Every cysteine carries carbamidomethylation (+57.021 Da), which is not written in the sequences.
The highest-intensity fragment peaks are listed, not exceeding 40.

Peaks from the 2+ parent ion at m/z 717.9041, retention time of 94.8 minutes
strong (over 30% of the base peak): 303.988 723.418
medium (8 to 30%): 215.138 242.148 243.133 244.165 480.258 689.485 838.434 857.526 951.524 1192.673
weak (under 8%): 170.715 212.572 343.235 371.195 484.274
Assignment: LEAGLIDPPWVPK
How sure: secure, 99%
Modified residues: none | Formula: C69H107N15O18 | Calculated mass: 1433.7919 Da | Precursor mass error: +1.3 ppm | Intensity explained: 76% | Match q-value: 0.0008
Fragment assignments: 244.165: y2; 343.235: y3; 723.418: y6; 838.434: y7; 951.524: y8; 1192.673: y11; 243.133: b2; 371.195: b4; 484.274: b5; 215.138: a2; 242.148: int(AGL); 480.258: int(PPWV)

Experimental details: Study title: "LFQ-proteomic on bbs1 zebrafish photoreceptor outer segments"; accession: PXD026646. Source organism: Danio rerio. Recorded for this sample: material: photoreceptor outer segments (retina); genotype: wild type sibling; time: adult, 5 months; extract: sucrose gradient enriched outer segments. Proteins were subjected to digestion with trypsin. MS instrument: Q Exactive HF | fragmentation: HCD.